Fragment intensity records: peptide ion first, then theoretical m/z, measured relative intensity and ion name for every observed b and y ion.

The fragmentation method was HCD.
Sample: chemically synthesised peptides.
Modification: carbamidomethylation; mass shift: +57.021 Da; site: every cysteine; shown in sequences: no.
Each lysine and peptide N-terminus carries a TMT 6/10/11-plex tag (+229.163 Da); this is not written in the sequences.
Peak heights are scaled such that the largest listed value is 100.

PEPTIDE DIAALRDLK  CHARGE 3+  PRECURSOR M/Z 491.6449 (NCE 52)
345.197  100% b(1)
529.318  60% b(3)
458.281  54% b(2)
376.276  29% y(1)
600.355  29% b(4)
489.360  17% y(2)
604.387  8% y(3)
713.440  4% b(5)
492.787  3% b(7)²⁺
435.274  2% b(6)²⁺
508.327  1% y(7)²⁺
564.869  1% y(8)²⁺

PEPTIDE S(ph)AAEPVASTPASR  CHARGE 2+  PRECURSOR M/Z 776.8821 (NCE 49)
175.119  100% y(1)
430.241  68% y(4)
885.479  33% y(9)
668.285  31% b(4)
397.169  28% b(1)
262.151  19% y(2)
539.243  17% b(3)
689.358  11% y(7)
531.289  10% y(5)
618.321  10% y(6)
468.206  7% b(2)
333.188  6% y(3)
788.426  5% y(8)
1014.521  3% y(10)
1156.596  3% y(12)
1085.559  2% y(11)

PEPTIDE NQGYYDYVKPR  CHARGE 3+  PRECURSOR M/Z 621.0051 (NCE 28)
446.284  100% y(5)²⁺
970.447  25% b(6)
795.422  11% b(9)²⁺
272.172  6% y(2)
692.357  6% b(4)
529.293  4% b(3)
344.213  3% b(1)
695.372  3% y(9)²⁺
759.401  3% y(10)²⁺
175.119  2% y(1)
472.272  2% b(2)
585.329  2% y(7)²⁺
629.430  2% y(3)
843.948  2% b(10)²⁺
364.753  1% y(4)²⁺
503.798  1% y(6)²⁺
666.861  1% y(8)²⁺
728.498  1% y(4)
891.561  1% y(5)
1133.510  1% b(7)

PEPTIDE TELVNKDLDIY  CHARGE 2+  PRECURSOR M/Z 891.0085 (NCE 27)
743.930  100% b(9)²⁺
800.472  37% b(10)²⁺
629.874  24% b(7)²⁺
686.416  8% b(8)²⁺
460.260  5% b(2)
572.361  4% b(6)²⁺
573.345  4% b(3)
672.413  4% b(4)
1109.604  4% y(7)
331.218  3% b(1)
786.456  3% b(5)
1208.672  3% y(8)
1321.756  3% y(9)
1450.799  2% y(10)
995.561  1% y(6)

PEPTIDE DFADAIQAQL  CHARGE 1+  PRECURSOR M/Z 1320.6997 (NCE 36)
678.330  100% b(4)
749.367  55% b(5)
345.197  23% b(1)
862.451  20% b(6)
492.266  14% b(2)
990.509  13% b(7)
563.303  11% b(3)
1061.547  4% b(8)

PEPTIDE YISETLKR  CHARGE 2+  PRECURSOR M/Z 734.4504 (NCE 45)
393.234  100% b(1)
175.119  92% y(1)
506.318  31% b(2)
823.440  31% b(5)
593.350  22% b(3)
722.392  21% b(4)
1075.667  16% y(7)
936.524  14% b(6)
746.509  11% y(4)
962.583  11% y(6)
532.377  9% y(2)

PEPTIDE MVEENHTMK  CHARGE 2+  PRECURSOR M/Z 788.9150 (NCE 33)
376.276  100% y(1)
361.211  88% b(1)
608.364  67% y(3)
589.322  59% b(3)
832.407  58% b(5)
460.279  56% b(2)
507.316  51% y(2)
718.364  50% b(4)
1216.619  36% y(8)
859.466  35% y(5)
969.466  35% b(6)
745.423  31% y(4)
988.508  30% y(6)
1117.551  26% y(7)
1070.514  23% b(7)
608.813  20% y(8)²⁺

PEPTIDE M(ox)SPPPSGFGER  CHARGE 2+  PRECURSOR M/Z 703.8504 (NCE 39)
943.463  100% y(9)
175.119  57% y(1)
1030.495  38% y(10)
846.410  27% y(8)
377.206  26% b(1)
464.238  22% b(2)
749.358  16% y(7)
423.709  14% y(8)²⁺
565.273  10% y(5)
472.235  9% y(9)²⁺
361.183  7% y(3)
899.449  5% b(7)
508.251  4% y(4)
375.182  3% y(7)²⁺
652.305  3% y(6)
658.343  3% b(4)
304.162  2% y(2)
561.290  2% b(3)
842.428  2% b(6)
283.140  1% y(5)²⁺

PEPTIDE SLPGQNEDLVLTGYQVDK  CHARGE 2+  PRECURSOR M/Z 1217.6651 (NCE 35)
376.276  100% y(1)
430.286  87% b(2)
317.202  72% b(1)
1152.646  54% y(8)
1070.532  53% b(8)
938.514  46% y(6)
1039.562  46% y(7)
1282.684  33% b(10)
1183.616  31% b(9)
491.303  28% y(2)
1364.799  25% y(10)
1251.715  22% y(9)
590.371  21% y(3)
718.430  20% y(4)
712.419  15% b(5)
881.493  15% y(5)
1395.768  14% b(11)
584.361  12% b(4)
1479.826  12% y(11)
826.462  11% b(6)
955.505  11% b(7)
1722.911  8% y(13)
1003.026  7% y(16)²⁺
1496.816  7% b(12)
1608.868  6% y(12)
1553.837  4% b(13)
1844.959  4% b(15)
527.339  3% b(3)
1059.568  3% y(17)²⁺
1716.901  3% b(14)
1907.991  2% y(15)
1944.028  2% b(16)